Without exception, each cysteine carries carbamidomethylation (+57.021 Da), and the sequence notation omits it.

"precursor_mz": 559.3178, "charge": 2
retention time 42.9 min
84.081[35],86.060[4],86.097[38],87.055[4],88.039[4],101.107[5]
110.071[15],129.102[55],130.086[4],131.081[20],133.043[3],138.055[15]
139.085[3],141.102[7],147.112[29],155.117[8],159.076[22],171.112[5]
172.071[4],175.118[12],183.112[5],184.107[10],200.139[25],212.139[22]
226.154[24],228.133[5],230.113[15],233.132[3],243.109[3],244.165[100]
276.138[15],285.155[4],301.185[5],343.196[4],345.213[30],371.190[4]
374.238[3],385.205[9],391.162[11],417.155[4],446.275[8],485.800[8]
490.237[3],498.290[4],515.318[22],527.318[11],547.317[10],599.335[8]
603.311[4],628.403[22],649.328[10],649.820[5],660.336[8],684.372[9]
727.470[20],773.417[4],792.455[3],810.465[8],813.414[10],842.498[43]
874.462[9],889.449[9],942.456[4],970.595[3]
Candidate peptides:
1. M[Oxidation]KDVLGITPK: 0.99
Modified residues: oxidation on M1
Monoisotopic mass: 1116.6213 Da
Precursor error: -0.2 ppm
Bonds covered: 9 of 9
From protein: NAD-dependent epimerase/dehydratase domain-containing protein (MEDL_32712, A0A8S3SEA7)
Location: 321-330
Species: Mytilus edulis
Marked peaks:
244.165 y2
129.102 y1-H2O
842.498 y8
86.097 imm L/I
84.081 imm K-NH3
345.213 y3
147.112 y1
226.154 y2-H2O
628.403 y6
515.318 y5
212.139 b2-CH4SO
727.470 y7
276.138 b2
527.318 prec-CH4SO++
391.162 b3
874.462 b8
385.205 int(DVLG)
485.800 y9++
810.465 b8-CH4SO
660.336 b6
171.112 int(LG)
101.107 imm K
498.290 y5-NH3
130.086 y1-NH3
603.311 b5
88.039 imm D
773.417 b7
343.196 int(KDV)
490.237 b4
970.595 y9
Likely co-fragmented peptide: SAAM[Oxidation]LGNAEEHTALSR, 3+, precursor 558.60. Ions: b2 159.076, y1 175.118, b3 230.113, y4 446.275, y5 547.317, y7 813.414, y8 942.456

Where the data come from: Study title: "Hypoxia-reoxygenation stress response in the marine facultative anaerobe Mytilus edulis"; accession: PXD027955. Sample source (organism): Mytilus edulis. The sample: material: digestive gland mitochondria; extract: phosphoprotein enrichment; treatment: hypoxia-reoxygenation (10 min anoxia, 15 min reoxygenation). Protease: trypsin. Instrument | Q Exactive.